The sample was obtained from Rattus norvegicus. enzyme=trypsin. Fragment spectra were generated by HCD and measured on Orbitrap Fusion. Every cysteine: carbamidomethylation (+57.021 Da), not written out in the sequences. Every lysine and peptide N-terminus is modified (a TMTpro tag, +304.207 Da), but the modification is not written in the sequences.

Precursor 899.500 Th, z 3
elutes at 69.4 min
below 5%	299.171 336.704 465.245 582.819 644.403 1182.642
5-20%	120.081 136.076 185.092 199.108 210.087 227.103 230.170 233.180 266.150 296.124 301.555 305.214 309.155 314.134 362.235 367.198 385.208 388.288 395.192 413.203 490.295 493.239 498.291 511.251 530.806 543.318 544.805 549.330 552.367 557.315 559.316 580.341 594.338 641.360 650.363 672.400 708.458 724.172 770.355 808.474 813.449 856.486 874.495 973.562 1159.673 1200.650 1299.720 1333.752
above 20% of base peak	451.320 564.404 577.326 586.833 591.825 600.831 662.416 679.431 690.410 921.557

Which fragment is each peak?
185.09 [PS internal], 199.11 [PE-CO internal], 227.10 [PE internal], 296.12 [PES-H2O internal], 305.21 [cleaved tag], 314.13 [PES internal], 362.24 [b1], 385.21 [SLPS internal], 413.20 [SVPE internal], 451.32 [y1], 490.30 [b2], 549.33 [a3], 559.32 [b3-H2O], 564.40 [y2], 577.33 [b3], 662.42 [a4], 672.40 [b4-H2O], 679.43 [y3], 690.41 [b4], 808.47 [y4], 856.49 [b6-H2O], 874.50 [b6], 921.56 [y5], 973.56 [b7], 1200.65 [b10-CH4SO], 1299.72 [b11-CH4SO], 1333.75 [y9]

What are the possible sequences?
#1 GQSLPSVM(+15.99)GSVPESVLEDIK 0.90

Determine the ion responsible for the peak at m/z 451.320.
At m/z 451.320 the ion is y1, which denotes the last residue (K), charge 1+.

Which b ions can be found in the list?
b1, b2, b3, b4, b6 and b7.

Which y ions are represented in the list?
y1, y2, y3, y4, y5 and y9.